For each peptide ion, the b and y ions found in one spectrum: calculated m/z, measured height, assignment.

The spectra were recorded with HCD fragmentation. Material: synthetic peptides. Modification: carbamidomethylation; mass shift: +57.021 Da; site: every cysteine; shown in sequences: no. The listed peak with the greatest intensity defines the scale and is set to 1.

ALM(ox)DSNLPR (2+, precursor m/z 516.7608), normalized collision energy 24
175.119 = 0.05 [y1]
185.128 = 0.36 [b2]
272.172 = 0.46 [y2]
332.164 = 0.11 [b3]
385.256 = 0.09 [y3]
424.700 = 1.00 [y7^2]
447.191 = 0.05 [b4]
481.242 = 0.35 [y8^2]
499.299 = 0.11 [y4]
534.223 = 0.03 [b5]
586.331 = 0.22 [y5]
648.266 = 0.03 [b6]
701.358 = 0.62 [y6]
761.350 = 0.10 [b7]
848.393 = 0.80 [y7]

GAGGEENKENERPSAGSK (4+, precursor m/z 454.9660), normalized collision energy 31
129.066 = 0.61 [b2]
147.113 = 0.13 [y1]
186.087 = 0.06 [b3]
234.145 = 0.05 [y2]
291.166 = 0.04 [y3]
351.698 = 0.12 [y7^2]
362.203 = 0.04 [y4]
416.220 = 0.12 [y8^2]
439.557 = 0.05 [y12^3]
473.241 = 0.43 [y9^2]
482.571 = 0.08 [y13^3]
525.585 = 0.89 [y14^3]
537.762 = 0.72 [y10^2]
544.592 = 0.76 [y15^3]
546.288 = 0.17 [y6]
557.584 = 0.36 [b17^3]
563.599 = 1.00 [y16^3]
601.810 = 0.08 [y11^2]
658.831 = 0.55 [y12^2]
723.353 = 0.65 [y13^2]
787.874 = 0.32 [y14^2]

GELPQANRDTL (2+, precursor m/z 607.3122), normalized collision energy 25
187.071 = 0.09 [b2]
233.150 = 0.01 [y2]
300.155 = 0.08 [b3]
457.738 = 1.00 [y8^2]
504.278 = 0.01 [y4]
514.280 = 0.18 [y9^2]
541.765 = 0.05 [b10^2]
596.304 = 0.02 [b6]
618.321 = 0.04 [y5]
689.358 = 0.06 [y6]
817.416 = 0.04 [y7]
914.469 = 0.38 [y8]
981.475 = 0.01 [b9]
1027.553 = 0.02 [y9]

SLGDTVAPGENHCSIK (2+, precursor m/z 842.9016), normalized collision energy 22
147.113 = 0.03 [y1]
373.172 = 0.06 [b4]
474.219 = 0.06 [b5]
507.260 = 0.02 [y4]
556.761 = 0.02 [y10^2]
573.288 = 0.18 [b6]
644.318 = 0.34 [y5]
656.819 = 0.16 [y12^2]
742.844 = 0.20 [y14^2]
758.361 = 0.02 [y6]
769.849 = 0.06 [b15^2]
799.386 = 0.02 [y15^2]
927.442 = 0.03 [b10]
1041.478 = 1.00 [y9]
1112.515 = 0.46 [y10]
1211.584 = 0.06 [y11]
1338.574 = 0.02 [b13]
1538.690 = 0.02 [b15]

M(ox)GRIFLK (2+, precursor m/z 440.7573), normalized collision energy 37
147.113 = 1.00 [y1]
205.064 = 0.02 [b2]
237.628 = 0.04 [b4^2]
260.197 = 0.23 [y2]
311.163 = 0.02 [b5^2]
361.165 = 0.25 [b3]
367.240 = 0.06 [y6^2]
407.265 = 0.06 [y3]
474.249 = 0.31 [b4]
520.349 = 0.02 [y4]
621.318 = 0.60 [b5]
676.450 = 0.01 [y5]
733.472 = 0.05 [y6]
734.402 = 0.07 [b6]

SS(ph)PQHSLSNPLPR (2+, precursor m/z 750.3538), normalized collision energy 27
175.119 = 0.09 [y1]
272.172 = 0.30 [y2]
482.309 = 0.28 [y4]
510.783 = 0.35 [y9^2]
596.352 = 0.09 [y5]
623.339 = 1.00 [y11^2]
683.383 = 0.45 [y6]
796.468 = 0.40 [y7]
883.500 = 0.77 [y8]
1020.559 = 0.55 [y9]
1148.617 = 0.68 [y10]
1228.536 = 0.08 [b11]

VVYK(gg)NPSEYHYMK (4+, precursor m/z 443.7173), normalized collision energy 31
147.113 = 0.39 [y1]
199.144 = 0.40 [b2]
278.153 = 0.20 [y2]
289.641 = 0.08 [y4^2]
352.160 = 0.41 [y8^3]
362.207 = 0.03 [b3]
371.173 = 0.14 [y5^2]
441.217 = 0.32 [y3]
479.210 = 0.23 [y7^2]
525.242 = 0.16 [y11^3]
527.737 = 1.00 [y8^2]
558.264 = 0.05 [y12^3]
578.276 = 0.27 [y4]
584.758 = 0.16 [y9^2]
604.345 = 0.12 [b4]
705.827 = 0.08 [y10^2]
718.388 = 0.05 [b5]
741.339 = 0.35 [y5]
870.381 = 0.24 [y6]
957.413 = 0.41 [y7]
1054.466 = 0.40 [y8]
1168.509 = 0.10 [y9]

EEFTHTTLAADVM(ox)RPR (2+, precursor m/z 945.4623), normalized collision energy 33
272.172 = 0.67 [y2]
644.267 = 0.33 [b5]
674.377 = 0.83 [y5]
692.362 = 0.33 [y12^2]
742.886 = 0.17 [y13^2]
745.315 = 0.33 [b6]
816.420 = 0.50 [y14^2]
846.363 = 0.33 [b7]
880.941 = 0.17 [y15^2]
931.478 = 0.33 [y8]
959.447 = 0.17 [b8]
1030.484 = 0.33 [b9]
1216.548 = 1.00 [b11]

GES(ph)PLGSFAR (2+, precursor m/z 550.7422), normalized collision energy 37
175.119 = 0.10 [y1]
187.071 = 0.07 [b2]
246.156 = 0.03 [y2]
354.070 = 0.04 [b3]
374.211 = 0.10 [y7^2]
393.224 = 0.06 [y3]
480.257 = 0.10 [y4]
537.278 = 1.00 [y5]
650.362 = 0.36 [y6]
747.415 = 0.32 [y7]

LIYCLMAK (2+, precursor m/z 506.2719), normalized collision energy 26
147.113 = 0.02 [y1]
218.150 = 0.02 [y2]
227.175 = 0.22 [b2]
349.190 = 0.02 [y3]
390.239 = 0.01 [b3]
393.188 = 0.09 [y6^2]
449.730 = 0.02 [y7^2]
462.274 = 0.03 [y4]
622.305 = 0.08 [y5]
785.368 = 1.00 [y6]
898.453 = 0.10 [y7]

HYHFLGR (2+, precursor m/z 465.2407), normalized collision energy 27
175.119 = 0.04 [y1]
232.140 = 0.03 [y2]
301.130 = 0.59 [b2]
315.180 = 0.09 [y5^2]
345.224 = 0.05 [y3]
396.711 = 0.17 [y6^2]
438.188 = 0.03 [b3]
492.293 = 0.24 [y4]
585.257 = 0.01 [b4]
629.352 = 1.00 [y5]
698.341 = 0.01 [b5]
792.415 = 0.37 [y6]

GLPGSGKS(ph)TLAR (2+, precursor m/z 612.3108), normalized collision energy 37
171.113 = 0.12 [b2]
175.119 = 0.61 [y1]
246.156 = 0.24 [y2]
268.166 = 0.03 [b3]
325.187 = 0.05 [b4]
359.240 = 0.14 [y3]
378.194 = 0.04 [y6^2]
406.705 = 0.06 [y7^2]
412.219 = 0.05 [b5]
450.221 = 0.17 [y8^2]
460.288 = 0.62 [y4]
527.258 = 1.00 [y10^2]
627.286 = 0.14 [y5]
755.381 = 0.02 [y6]
812.403 = 0.08 [y7]
899.435 = 0.09 [y8]
1053.509 = 0.14 [y10]

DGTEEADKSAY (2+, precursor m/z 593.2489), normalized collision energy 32
173.056 = 0.14 [b2]
182.081 = 1.00 [y1]
253.118 = 0.19 [y2]
274.103 = 0.31 [b3]
340.150 = 0.02 [y3]
403.146 = 0.07 [b4]
467.193 = 0.02 [b9^2]
468.245 = 0.17 [y4]
507.225 = 0.02 [y9^2]
532.189 = 0.07 [b5]
583.272 = 0.23 [y5]
603.226 = 0.04 [b6]
654.309 = 0.49 [y6]
718.253 = 0.07 [b7]
783.352 = 0.46 [y7]
846.348 = 0.04 [b8]
912.395 = 0.27 [y8]
933.380 = 0.16 [b9]
1004.417 = 0.20 [b10]
1013.442 = 0.02 [y9]